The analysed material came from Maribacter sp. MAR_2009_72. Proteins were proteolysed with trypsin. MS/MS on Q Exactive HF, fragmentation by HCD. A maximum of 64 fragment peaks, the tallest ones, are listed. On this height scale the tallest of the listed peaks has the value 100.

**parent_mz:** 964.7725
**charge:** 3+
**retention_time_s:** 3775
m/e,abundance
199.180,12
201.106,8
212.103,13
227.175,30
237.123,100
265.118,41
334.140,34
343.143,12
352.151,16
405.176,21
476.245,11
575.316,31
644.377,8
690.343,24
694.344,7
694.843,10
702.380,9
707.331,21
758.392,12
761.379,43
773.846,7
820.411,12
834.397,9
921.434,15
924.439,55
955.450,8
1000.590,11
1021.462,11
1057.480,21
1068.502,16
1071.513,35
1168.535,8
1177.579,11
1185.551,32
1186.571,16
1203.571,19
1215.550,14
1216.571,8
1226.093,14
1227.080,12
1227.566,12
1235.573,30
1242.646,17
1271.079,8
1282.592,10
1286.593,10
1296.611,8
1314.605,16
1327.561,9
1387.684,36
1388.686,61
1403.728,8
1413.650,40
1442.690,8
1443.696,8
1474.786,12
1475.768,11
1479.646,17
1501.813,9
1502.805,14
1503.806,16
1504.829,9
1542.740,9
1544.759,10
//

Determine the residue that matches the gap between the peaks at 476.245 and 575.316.
The residue mass of valine (V) is 99.068, which matches the gap of 99.071.

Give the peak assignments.
237.123: a2; 265.118: b2; 334.140: b3-H2O; 343.143: internal PMN; 352.151: b3; 405.176: b4-H2O; 476.245: y4; 575.316: y5; 690.343: y6; 707.331: y12²⁺; 761.379: y7; 924.439: y8; 1071.513: y9; 1168.535: y10-NH3; 1185.551: y10; 1186.571: b11-NH3; 1203.571: b11; 1235.573: y21²⁺; 1271.079: y22²⁺; 1282.592: y23-CH4SO²⁺; 1314.605: y23²⁺; 1413.650: y12; 1479.646: b13

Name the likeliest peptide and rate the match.
TYSAPFLAHNTM(+15.99)EPMNFYADVTAER (0.99)

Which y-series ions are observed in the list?
y4, y5, y6, y7, y8, y9, y10, y12, y21, y22 and y23.

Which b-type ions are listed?
b2, b3, b11 and b13.